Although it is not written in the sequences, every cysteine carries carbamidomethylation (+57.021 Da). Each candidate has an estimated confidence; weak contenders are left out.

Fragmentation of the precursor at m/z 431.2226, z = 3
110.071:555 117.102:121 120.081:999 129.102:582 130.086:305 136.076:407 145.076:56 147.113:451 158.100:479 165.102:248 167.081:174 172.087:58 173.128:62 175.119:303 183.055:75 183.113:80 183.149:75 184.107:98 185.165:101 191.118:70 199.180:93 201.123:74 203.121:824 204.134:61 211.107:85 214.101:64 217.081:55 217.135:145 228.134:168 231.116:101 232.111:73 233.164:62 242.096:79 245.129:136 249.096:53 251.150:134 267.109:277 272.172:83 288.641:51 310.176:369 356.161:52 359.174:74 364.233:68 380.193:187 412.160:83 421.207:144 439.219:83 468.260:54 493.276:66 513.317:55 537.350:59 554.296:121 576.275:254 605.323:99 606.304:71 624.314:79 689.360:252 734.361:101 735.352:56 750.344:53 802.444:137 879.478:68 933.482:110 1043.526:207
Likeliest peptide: MVQMILHEYK
Chance of being right: 99%
Close rivals: none in contention
Modified residues: none
Calculated monoisotopic mass: 1290.6465 Da
Precursor error: -0.4 ppm
Intensity explained: 55%
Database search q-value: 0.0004
Protein match: Developmentally-regulated GTP-binding protein 2 (LOC118264348, A0A2H1VPR7)
Taxon: Spodoptera frugiperda
Annotated peaks:
147.113: y1
310.176: y2
439.219: y3
576.275: y4
288.641: y4++
689.360: y5
802.444: y6
933.482: y7
231.116: b2
359.174: b3
129.102: y1-H2O
130.086: y1-NH3
421.207: y3-H2O
211.107: y3-H2O++
1043.526: y8-H2O
203.121: a2
228.134: internal VQ
249.096: internal HE-H2O
251.150: internal LH
267.109: internal HE
364.233: internal ILH
380.193: internal LHE
493.276: internal ILHE
110.071: H immonium
136.076: Y immonium

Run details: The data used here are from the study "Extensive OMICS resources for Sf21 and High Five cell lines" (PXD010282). The study covers Spodoptera frugiperda and Trichoplusia ni. Experimental condition: strain: Sf21; material: cells; extract: tryptic peptides, high pH reversed-phase prefractionated; method: MaxQuant Andromeda peak list, HCD FTMS. Digestion: trypsin. Fragments with a clear isotope pattern were recalculated as singly charged ions.